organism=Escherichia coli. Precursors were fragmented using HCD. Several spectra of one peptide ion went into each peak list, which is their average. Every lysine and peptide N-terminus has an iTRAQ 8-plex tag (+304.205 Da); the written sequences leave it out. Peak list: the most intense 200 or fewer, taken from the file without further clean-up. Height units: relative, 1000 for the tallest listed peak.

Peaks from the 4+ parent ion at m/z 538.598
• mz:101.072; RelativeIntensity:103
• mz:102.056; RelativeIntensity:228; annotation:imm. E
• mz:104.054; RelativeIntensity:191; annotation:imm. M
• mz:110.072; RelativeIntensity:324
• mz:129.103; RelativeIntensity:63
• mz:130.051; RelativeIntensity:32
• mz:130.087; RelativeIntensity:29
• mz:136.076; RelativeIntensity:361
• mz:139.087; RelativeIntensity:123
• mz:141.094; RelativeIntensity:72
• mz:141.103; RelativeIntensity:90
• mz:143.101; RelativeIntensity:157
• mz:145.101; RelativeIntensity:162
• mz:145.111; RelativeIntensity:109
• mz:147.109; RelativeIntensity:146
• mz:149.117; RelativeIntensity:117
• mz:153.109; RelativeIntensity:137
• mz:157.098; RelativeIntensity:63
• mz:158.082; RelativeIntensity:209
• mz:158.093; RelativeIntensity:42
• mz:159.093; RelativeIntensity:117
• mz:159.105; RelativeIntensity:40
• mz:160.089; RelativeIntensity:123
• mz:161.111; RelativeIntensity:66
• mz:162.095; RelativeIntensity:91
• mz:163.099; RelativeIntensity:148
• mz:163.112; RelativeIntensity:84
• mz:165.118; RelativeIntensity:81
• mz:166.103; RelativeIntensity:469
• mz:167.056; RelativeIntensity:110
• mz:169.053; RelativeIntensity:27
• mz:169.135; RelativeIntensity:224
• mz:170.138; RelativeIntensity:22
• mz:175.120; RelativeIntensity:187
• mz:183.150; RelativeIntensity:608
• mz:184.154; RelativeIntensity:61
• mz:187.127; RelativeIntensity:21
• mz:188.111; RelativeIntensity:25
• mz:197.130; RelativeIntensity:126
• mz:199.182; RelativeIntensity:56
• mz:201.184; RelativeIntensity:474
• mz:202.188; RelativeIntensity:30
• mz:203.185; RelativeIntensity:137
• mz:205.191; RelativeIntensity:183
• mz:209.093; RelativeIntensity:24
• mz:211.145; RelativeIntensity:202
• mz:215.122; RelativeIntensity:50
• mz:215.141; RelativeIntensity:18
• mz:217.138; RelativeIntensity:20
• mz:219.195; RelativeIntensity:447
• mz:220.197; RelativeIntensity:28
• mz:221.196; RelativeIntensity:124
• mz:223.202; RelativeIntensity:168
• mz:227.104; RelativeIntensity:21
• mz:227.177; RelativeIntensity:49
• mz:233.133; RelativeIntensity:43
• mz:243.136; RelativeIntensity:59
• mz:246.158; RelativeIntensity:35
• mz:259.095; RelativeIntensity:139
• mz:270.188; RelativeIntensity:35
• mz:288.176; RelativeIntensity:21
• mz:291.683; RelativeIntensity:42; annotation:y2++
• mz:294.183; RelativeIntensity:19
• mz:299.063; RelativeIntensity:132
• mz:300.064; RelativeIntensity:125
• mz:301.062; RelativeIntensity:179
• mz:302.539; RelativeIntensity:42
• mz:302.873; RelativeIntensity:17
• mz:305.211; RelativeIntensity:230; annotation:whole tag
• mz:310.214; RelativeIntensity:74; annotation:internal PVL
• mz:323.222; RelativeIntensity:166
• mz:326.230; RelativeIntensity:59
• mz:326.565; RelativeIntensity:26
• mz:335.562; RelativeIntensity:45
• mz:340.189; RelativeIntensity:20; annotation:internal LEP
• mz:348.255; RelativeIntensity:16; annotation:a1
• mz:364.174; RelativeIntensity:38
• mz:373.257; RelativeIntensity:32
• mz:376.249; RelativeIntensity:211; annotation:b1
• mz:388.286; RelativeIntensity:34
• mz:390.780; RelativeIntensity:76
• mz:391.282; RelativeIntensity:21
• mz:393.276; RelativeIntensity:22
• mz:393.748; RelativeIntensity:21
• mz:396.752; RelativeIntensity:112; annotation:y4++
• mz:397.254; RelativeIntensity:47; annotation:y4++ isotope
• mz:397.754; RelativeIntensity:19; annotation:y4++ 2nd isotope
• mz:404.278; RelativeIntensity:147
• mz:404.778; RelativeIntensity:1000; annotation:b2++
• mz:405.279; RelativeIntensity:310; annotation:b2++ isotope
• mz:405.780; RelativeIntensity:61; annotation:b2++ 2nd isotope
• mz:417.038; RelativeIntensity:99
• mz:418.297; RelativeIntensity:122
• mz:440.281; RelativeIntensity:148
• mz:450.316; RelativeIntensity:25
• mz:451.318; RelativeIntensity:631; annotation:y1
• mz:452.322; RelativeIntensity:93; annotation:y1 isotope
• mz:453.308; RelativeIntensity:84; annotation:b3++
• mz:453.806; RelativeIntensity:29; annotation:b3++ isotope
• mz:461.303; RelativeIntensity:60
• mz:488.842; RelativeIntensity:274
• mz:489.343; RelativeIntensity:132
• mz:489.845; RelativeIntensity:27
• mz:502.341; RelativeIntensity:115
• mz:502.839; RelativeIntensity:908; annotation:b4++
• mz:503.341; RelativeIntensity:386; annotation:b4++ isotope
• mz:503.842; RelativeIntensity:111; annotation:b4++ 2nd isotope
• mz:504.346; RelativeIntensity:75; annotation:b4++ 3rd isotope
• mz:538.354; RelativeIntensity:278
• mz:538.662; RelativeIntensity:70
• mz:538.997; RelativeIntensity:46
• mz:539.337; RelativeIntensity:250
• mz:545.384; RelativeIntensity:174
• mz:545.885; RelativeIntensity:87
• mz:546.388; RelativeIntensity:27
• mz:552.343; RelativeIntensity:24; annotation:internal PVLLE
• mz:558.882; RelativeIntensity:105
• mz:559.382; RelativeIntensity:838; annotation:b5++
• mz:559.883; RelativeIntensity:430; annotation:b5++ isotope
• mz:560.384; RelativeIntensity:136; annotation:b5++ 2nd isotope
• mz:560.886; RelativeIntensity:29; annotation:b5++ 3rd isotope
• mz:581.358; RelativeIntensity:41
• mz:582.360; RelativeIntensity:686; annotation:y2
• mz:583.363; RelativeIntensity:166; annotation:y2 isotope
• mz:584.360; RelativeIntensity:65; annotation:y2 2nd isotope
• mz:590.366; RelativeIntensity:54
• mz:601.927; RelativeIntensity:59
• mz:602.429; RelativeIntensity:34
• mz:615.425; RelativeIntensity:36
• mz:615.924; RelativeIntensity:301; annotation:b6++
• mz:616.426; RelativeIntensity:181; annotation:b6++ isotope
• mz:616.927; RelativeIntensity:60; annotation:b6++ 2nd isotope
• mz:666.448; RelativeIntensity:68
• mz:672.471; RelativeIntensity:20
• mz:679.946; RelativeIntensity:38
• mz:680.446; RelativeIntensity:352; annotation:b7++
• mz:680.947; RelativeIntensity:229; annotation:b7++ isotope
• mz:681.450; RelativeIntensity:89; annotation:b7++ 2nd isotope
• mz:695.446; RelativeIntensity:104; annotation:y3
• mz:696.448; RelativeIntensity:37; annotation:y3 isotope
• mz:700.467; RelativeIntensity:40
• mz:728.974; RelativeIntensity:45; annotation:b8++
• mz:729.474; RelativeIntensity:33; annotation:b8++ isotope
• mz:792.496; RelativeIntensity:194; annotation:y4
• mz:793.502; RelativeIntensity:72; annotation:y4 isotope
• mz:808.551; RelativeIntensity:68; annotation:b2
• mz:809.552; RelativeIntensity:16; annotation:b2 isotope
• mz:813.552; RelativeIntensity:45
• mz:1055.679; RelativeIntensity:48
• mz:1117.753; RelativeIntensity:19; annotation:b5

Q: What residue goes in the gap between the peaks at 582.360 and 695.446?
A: The gap amounts to 113.086; the matching residue is leucine or isoleucine (L/I) at residue mass 113.084.

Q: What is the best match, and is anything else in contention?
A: AKPVLLEPIMK (secure, 99%)